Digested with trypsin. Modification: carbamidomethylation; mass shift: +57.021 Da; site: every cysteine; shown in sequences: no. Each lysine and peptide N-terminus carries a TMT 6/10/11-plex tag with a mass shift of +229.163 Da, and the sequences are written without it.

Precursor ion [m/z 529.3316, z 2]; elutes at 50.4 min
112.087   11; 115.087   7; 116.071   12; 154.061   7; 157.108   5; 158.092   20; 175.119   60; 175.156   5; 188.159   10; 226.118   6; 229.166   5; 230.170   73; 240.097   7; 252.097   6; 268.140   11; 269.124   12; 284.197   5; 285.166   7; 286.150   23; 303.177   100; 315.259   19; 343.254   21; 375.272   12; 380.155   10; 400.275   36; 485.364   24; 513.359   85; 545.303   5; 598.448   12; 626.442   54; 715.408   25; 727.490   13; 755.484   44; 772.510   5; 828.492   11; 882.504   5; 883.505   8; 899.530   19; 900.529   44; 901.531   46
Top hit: LGLLEQR
Certainty: very strong
Next best: none in contention
Modifications: only the fixed ones
Chemical formula: C44[13C]4H85N12[15N]O13
Mass error: -0.7 ppm
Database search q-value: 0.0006
Measured neutral mass: 1056.649 Da
Labelled peaks: immonium R-NH3 (112.087); y1-H2O (157.108); y1-NH3 (158.092); y1 (175.119); tag ion (230.170); internal GLL (284.197); y2-H2O (285.166); y2-NH3 (286.150); y2 (303.177); a1 (315.259); b1 (343.254); b2 (400.275); a3 (485.364); b3 (513.359); y4 (545.303); a4 (598.448); b4 (626.442); y6 (715.408); a5 (727.490); b5 (755.484)